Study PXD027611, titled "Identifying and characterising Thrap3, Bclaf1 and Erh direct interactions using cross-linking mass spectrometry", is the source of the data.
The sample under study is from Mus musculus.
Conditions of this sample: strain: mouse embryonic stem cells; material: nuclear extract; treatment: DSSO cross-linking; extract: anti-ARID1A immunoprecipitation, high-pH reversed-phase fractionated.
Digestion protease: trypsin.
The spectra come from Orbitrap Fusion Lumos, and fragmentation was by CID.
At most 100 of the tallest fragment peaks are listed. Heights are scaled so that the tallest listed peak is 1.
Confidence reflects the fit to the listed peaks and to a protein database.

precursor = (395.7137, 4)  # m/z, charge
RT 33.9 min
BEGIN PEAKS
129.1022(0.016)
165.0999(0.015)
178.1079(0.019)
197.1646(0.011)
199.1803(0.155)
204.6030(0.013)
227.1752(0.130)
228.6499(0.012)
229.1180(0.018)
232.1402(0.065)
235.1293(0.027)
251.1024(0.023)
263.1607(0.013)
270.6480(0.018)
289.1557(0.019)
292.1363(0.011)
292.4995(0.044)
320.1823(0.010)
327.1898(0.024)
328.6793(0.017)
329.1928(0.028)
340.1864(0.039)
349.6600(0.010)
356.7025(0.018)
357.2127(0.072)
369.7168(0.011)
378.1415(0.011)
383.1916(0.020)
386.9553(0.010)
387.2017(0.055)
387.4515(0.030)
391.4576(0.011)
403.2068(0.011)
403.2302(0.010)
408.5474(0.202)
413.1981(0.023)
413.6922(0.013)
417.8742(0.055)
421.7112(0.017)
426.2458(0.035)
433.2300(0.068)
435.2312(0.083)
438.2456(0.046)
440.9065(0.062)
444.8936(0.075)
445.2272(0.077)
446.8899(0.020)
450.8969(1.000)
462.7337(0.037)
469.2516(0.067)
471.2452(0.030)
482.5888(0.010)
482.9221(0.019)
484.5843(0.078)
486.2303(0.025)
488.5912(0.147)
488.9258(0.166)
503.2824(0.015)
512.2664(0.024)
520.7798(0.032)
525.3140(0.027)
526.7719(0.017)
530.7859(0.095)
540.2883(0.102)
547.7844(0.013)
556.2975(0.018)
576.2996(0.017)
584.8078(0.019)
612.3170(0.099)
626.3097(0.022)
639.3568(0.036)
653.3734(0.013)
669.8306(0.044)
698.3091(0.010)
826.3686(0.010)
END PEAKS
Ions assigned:
- y3++, 165.0999
- y2, 232.1402
- y5++, 235.1293
- y6++, 270.6480
- b5++, 289.1557
- y9+++, 292.4995
- y7++, 320.1823
- y3, 329.1928
- b3-NH3, 340.1864
- b3, 357.2127
- y8++, 369.7168
- parent-NH3++++, 391.4576
- y12+++, 408.5474
- b7-NH3++, 413.1981
- b7++, 421.7112
- y9++, 438.2456
- y13+++, 446.8899
- b8-NH3++, 462.7337
- y5, 469.2516
- b8++, 471.2452
- y14+++, 484.5843
- b9-NH3++, 512.2664
- b9++, 520.7798
- y11++, 530.7859
- y6, 540.2883
- b10-NH3++, 547.7844
- b10++, 556.2975
- b11-NH3++, 576.2996
- b11++, 584.8078
- y12++, 612.3170
- y7, 639.3568
- y13++, 669.8306
Best candidate: KLDYGQHVVAGT[Dehydrated]PGR
Match probability: 90%
Mods: dehydration on T12
Elemental formula: C70H110N22O20
Calculated mass: 1578.8267 Da
Precursor mass error: -0.6 ppm
Intensity explained: 35%
Backbone bonds with an ion: 13 of 14
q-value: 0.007